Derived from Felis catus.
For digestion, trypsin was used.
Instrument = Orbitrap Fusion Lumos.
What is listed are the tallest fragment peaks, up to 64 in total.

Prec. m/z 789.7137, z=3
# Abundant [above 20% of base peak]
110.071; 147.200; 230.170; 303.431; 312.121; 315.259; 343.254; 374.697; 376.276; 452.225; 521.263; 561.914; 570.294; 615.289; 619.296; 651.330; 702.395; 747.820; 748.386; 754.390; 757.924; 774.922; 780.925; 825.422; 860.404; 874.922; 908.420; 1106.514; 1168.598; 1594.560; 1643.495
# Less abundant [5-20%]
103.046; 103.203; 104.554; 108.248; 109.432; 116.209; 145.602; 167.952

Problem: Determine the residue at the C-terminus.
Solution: Lysine (K)

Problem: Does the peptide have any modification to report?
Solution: Reportable modification: yes; carbamidomethylation on C13, carbamidomethylation on C15 and a TMT 6/10/11-plex tag on K17.

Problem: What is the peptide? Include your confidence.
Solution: NSHLYPLIETQYC(+57.02)PC(+57.02)DK(+229.16), 99%

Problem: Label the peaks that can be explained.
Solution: y1 = 376.276 | y3 = 651.330 | y4 = 748.386 | y4^2 = 374.697 | y5 = 908.420 | b4 = 452.225 | b5 = 615.289 | b7 = 825.422 | b10 = 1168.598 | immonium H = 110.071 | whole tag = 230.170

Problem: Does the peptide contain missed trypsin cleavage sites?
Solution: No.

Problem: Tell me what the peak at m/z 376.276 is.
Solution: The signal at m/z 376.276 corresponds to y1, namely the last residue (K), charge 1+.

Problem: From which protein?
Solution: Thrombospondin type 1 domain containing 7A (THSD7A, A0ABI7W173), residues 963 to 979.